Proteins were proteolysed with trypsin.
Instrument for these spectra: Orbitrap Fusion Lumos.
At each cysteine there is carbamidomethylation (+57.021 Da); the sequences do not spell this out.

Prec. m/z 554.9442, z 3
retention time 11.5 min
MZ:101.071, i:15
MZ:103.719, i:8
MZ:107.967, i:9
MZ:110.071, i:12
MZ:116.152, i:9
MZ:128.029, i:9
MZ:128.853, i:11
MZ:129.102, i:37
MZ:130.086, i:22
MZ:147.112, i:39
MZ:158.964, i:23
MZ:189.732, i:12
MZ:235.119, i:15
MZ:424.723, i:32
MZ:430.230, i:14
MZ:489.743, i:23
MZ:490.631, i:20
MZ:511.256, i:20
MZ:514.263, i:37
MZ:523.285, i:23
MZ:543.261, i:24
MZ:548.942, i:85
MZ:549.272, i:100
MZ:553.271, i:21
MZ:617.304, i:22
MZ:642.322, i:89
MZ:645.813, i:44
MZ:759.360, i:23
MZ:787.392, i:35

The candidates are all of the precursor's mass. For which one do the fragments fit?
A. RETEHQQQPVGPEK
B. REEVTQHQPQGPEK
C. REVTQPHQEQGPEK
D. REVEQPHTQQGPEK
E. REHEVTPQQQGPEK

D
For the b and y ions, the match counts are 4 for A, 6 for B, 6 for C, 9 for D and 5 for E.

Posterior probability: 0.99
Annotation: 147.11 is y1 | 430.23 is y4 | 787.39 is y7 | 511.26 is y9^2 | 514.26 is b4 | 642.32 is b5 | 553.27 is b9^2 | 617.30 is b10^2 | 645.81 is b11^2 | 129.10 is y1-18 | 130.09 is y1-17 | 548.94 is prec-18^3 | 549.27 is prec-17^3 | 235.12 is int PH | 101.07 is imm. Q | 110.07 is imm. H